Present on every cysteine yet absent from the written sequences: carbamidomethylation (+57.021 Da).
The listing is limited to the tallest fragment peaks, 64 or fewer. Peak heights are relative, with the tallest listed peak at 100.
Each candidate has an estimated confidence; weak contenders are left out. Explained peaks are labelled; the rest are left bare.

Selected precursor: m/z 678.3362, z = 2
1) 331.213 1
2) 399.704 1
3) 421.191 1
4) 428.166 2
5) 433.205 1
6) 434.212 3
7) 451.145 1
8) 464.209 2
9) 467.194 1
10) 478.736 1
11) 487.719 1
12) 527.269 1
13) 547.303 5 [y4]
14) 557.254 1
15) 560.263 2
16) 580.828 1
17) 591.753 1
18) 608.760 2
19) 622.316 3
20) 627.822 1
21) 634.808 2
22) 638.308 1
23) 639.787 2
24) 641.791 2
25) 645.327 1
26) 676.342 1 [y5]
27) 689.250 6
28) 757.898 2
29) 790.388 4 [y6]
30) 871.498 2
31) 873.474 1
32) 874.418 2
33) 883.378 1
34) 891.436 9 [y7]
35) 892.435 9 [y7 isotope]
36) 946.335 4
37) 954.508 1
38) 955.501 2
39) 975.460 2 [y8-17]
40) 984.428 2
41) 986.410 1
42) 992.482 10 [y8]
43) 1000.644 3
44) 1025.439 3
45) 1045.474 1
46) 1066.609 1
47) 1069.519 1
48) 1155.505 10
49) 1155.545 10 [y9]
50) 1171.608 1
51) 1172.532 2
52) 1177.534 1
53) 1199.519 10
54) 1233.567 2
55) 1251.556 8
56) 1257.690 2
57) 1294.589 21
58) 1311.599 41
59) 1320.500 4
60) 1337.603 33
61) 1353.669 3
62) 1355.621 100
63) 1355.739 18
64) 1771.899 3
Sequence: TVYTTNELQMR - 90%
Modified residues: none
Formula: C57H94N16O20S
Mass error: +2.0 ppm
Intensity explained: 13%
Cleavages seen: 6 of 10
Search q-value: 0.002
Termini: one end was not made by the enzyme
Order not fixed by the main ion series: T1-V2, L8-R11

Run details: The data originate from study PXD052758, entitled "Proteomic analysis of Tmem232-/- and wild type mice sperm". Taxon: Mus musculus. Sample details: material: sperm from caudal epididymis; time: 8 weeks old; multiplexed genotypes: Tmem232 knockout and wild type. Enzyme used for proteolysis: trypsin. Note that the instrument was timsTOF Pro. Where isotope peaks gave a fragment's charge, it was converted to its singly charged m/z.